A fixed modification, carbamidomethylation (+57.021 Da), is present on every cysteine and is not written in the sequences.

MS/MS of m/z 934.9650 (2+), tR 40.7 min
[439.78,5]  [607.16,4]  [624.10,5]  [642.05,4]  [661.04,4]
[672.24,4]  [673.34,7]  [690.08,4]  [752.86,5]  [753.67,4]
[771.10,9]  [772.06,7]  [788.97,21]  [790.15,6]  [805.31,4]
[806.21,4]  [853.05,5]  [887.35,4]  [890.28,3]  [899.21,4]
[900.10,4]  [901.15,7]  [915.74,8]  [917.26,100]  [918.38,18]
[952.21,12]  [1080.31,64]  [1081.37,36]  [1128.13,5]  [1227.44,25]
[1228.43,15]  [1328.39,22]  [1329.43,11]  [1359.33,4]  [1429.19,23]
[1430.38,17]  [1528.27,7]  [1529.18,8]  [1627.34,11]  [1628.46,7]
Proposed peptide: LQVVTTFYPM[+15.9949]YDFTK
Confidence: 0.99
Theoretical neutral mass: 1867.9066 Da
Cleavages seen: 8 of 14
Source protein: Zinc transport system substrate-binding protein (C8U37_1051, A0A2T5IMP8)
Identified fragments:
[439.78,5](unknown)  [607.16,4](unknown)  [624.10,5](b(6)-H2O)  [642.05,4](b(6))  [661.04,4](unknown)
[672.24,4](unknown)  [673.34,7](y(5))  [690.08,4](unknown)  [752.86,5](unknown)  [753.67,4](unknown)
[771.10,9](b(7)-H2O)  [772.06,7](unknown)  [788.97,21](b(7))  [790.15,6](b(7) isotope)  [805.31,4](y(13)-H2O^2)
[806.21,4](unknown)  [853.05,5](unknown)  [887.35,4](unknown)  [890.28,3](unknown)  [899.21,4](y(7)-H2O)
[900.10,4](unknown)  [901.15,7](unknown)  [915.74,8](unknown)  [917.26,100](y(7))  [918.38,18](y(7) isotope)
[952.21,12](b(8))  [1080.31,64](y(8))  [1081.37,36](y(8) isotope)  [1128.13,5](unknown)  [1227.44,25](y(9))
[1228.43,15](y(9) isotope)  [1328.39,22](y(10))  [1329.43,11](y(10) isotope)  [1359.33,4](b(11))  [1429.19,23](y(11))
[1430.38,17](y(11) isotope)  [1528.27,7](unknown)  [1529.18,8](unknown)  [1627.34,11](y(13))  [1628.46,7](y(13) isotope)

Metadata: Sample organism: Trichococcus patagoniensis. Conditions of this sample: strain: DSM 18806T; material: cells; treatment: growth at 0 °C; extract: French press lysate, in-gel tryptic digest; fraction: gel slice b. Digestion was done with trypsin. Spectra were recorded on LTQ Orbitrap using CID fragmentation. Fragment tolerance: 0.5 m/z.